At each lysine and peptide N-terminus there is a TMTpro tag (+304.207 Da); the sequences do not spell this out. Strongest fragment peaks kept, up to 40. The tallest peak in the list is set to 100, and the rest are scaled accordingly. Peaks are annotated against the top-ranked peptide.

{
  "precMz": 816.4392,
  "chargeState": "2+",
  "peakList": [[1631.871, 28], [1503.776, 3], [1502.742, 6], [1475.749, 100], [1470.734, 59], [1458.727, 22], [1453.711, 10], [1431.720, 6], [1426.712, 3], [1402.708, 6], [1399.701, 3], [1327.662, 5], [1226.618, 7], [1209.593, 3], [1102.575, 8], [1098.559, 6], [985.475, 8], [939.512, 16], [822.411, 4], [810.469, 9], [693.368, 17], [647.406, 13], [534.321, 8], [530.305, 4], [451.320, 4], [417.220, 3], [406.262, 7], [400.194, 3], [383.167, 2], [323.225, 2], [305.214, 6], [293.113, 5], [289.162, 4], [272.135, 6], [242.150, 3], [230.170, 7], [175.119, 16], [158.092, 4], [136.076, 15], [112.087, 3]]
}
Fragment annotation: 112.087 imm R-NH3, 136.076 imm Y, 158.092 y1-NH3+, 175.119 y1+, 272.135 y2-NH3+, 289.162 y2+, 305.214 intact tag, 400.194 y3-NH3+, 406.262 b1+, 417.220 y3+, 530.305 y4+, 534.321 b2+, 647.406 b3+, 693.368 y5+, 810.469 b4+, 822.411 y6+, 939.512 b5+, 985.475 y7+, 1098.559 y8+, 1102.575 b6+, 1209.593 y9-NH3+, 1226.618 y9+, 1631.871 p+
Hits:
1. TQLYEYLQNR, probability 99%
Mods: only the fixed ones | Calculated monoisotopic mass: 1630.8640 Da | Error: -0.1 ppm | Explained intensity: 44% | Protein match: Nucleolar protein 58 (NOP58, Q9Y2X3) | Protein positions: 269-278 | Taxon: Homo sapiens | Residues whose order the peaks leave open: none

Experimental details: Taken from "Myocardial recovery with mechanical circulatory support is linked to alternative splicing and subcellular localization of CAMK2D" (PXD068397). organism=Homo sapiens. Cleaved with trypsin. Acquired on Q Exactive HF-X. Charge deconvolution was applied to those fragments whose charge was readable.